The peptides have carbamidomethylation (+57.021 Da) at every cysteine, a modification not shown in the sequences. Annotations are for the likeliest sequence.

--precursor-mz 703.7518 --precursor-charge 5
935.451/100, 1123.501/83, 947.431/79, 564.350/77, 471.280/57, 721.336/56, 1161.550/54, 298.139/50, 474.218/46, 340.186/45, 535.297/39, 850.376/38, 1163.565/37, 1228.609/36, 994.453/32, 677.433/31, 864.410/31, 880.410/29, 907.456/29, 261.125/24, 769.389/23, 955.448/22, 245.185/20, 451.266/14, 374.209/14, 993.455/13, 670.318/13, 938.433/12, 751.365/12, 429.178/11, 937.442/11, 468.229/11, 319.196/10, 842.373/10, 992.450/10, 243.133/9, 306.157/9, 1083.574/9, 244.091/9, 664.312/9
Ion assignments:
mz,ion
244.091,int(EGG)
298.139,int(PEA)
319.196,y3
340.186,int(LPE)
429.178,int(PEAM)
474.218,y9++
535.297,b5
664.312,y6
670.318,int(PEAMLQ)
721.336,y7
751.365,b7
850.376,y8
880.410,b8
937.442,b9
947.431,y9
994.453,b10
1083.574,y21++
1123.501,b11
1228.609,y12
Call: AQVHVSEEGGEPEAMLQVLGPKPALPEGTEDTAK
Estimated confidence: high, 90%
PTMs: none | Formula: C151H244N40O54S | Calculated mass: 3513.7297 Da | Precursor mass error: -2.0 ppm | Intensity explained: 50% | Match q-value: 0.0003

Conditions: Proteolysis: trypsin. Analysis was carried out on Q Exactive Plus.